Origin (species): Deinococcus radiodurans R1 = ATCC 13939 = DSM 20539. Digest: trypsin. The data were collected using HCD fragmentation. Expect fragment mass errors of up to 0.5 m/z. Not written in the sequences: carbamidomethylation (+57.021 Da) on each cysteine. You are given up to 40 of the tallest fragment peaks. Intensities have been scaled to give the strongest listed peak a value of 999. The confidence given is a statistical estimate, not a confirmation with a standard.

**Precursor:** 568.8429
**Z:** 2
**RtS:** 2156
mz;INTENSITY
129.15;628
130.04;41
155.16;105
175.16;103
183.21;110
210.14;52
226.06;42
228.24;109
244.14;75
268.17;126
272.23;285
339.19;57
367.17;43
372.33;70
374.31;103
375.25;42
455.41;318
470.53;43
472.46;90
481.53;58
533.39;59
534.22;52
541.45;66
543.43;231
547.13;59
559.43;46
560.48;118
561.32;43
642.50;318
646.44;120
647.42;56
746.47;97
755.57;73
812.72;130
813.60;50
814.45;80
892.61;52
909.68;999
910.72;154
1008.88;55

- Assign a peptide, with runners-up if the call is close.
  KVPGIVAAEPR, 0.99

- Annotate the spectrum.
  175.16 = y1; 210.14 = b2-18; 228.24 = b2; 272.23 = y2; 455.41 = y9^2; 472.46 = y4; 543.43 = y5; 642.50 = y6; 755.57 = y7; 812.72 = y8; 813.60 = y8+i; 892.61 = y9-17; 909.68 = y9; 910.72 = y9+i; 1008.88 = y10

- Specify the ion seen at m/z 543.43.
  m/z 543.43: y5, the last 5 residues (AAEPR), charge 1+.

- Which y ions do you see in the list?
  y1, y2, y4, y5, y6, y7, y8, y9 and y10.

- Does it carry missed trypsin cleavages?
  Missed sites: 1, after K1.

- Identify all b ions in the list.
  b2.